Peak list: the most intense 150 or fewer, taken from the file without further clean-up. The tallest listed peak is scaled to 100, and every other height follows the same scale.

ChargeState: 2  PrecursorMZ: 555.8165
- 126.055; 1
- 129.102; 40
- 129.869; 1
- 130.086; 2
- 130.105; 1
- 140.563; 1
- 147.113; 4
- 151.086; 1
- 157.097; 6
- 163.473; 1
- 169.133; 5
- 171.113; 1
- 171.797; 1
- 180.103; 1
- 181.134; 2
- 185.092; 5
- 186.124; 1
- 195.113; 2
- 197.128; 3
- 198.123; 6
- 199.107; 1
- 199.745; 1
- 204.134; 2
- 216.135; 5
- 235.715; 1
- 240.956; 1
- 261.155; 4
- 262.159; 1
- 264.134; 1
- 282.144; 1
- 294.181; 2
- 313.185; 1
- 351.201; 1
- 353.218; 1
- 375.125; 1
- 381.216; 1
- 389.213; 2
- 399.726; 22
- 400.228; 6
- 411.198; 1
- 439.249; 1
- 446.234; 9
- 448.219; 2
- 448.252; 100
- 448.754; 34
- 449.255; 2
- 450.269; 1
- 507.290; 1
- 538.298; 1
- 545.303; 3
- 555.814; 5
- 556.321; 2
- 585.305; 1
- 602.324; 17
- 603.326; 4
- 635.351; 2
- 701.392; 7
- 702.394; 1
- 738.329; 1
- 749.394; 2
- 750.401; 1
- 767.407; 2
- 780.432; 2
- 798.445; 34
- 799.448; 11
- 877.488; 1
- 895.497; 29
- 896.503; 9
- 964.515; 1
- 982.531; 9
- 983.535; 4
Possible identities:
* KSPPVGVGQGGK: almost certain
Chemical formula: C48H83N15O15
Intensity explained: 92%
Fragment matches:
- y1-H2O, 129.102
- y1-NH3, 130.086
- y1-H2O isotope, 130.105
- y1, 147.113
- internal VG, 157.097
- internal PV-CO, 169.133
- internal SP, 185.092
- y2-H2O, 186.124
- internal PP, 195.113
- internal PV, 197.128
- b2-H2O, 198.123
- b2-NH3, 199.107
- y2, 204.134
- b2, 216.135
- y3, 261.155
- y3 isotope, 262.159
- internal SPP-H2O, 264.134
- internal SPP, 282.144
- internal PPV, 294.181
- b3, 313.185
- y8++, 351.201
- internal PVGV, 353.218
- y4, 389.213
- y9++, 399.726
- y9++ isotope, 400.228
- y5, 446.234
- y10++, 448.252
- y10++ isotope, 448.754
- y10++ 2nd isotope, 449.255
- internal PPVGV, 450.269
- internal PPVGVG, 507.290
- internal PVGVGQ, 538.298
- y6, 545.303
- parent++, 555.814
- y7, 602.324
- y7 isotope, 603.326
- y8, 701.392
- y8 isotope, 702.394
- y9, 798.445
- y9 isotope, 799.448
- y10, 895.497
- y10 isotope, 896.503
- b11, 964.515
- y11, 982.531
- y11 isotope, 983.535

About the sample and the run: The sample originates from Marchantia polymorpha. enzyme=trypsin. Recorded with HCD fragmentation (instrument: Orbitrap Exploris 480).